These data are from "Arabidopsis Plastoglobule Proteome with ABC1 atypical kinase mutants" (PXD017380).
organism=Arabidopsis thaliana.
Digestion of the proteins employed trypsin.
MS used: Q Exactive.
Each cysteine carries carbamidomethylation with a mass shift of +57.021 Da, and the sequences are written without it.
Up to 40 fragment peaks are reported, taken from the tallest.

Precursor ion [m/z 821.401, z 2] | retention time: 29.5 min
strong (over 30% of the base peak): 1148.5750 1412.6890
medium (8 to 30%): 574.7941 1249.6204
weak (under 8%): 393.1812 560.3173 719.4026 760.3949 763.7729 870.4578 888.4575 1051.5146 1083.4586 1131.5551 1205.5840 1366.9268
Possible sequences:
1. TQYTPYQAEISQGR | 0.99
Mods: none | Chemical formula: C71H108N20O25 | Calculated mass: 1640.7794 Da | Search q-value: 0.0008 | Observed mass: 1640.787 Da | Specificity: one end was not made by the enzyme | Order not fixed by the main ion series: T1-Q2, A8-E9, I10-R14
Identified fragments:
- 560.3173: y5
- 760.3949: y7
- 888.4575: y8
- 1051.5146: y9
- 1148.5750: y10
- 574.7941: y10^2+
- 1249.6204: y11
- 1412.6890: y12
- 393.1812: b3
- 870.4578: y8-H2O
- 1131.5551: y10-NH3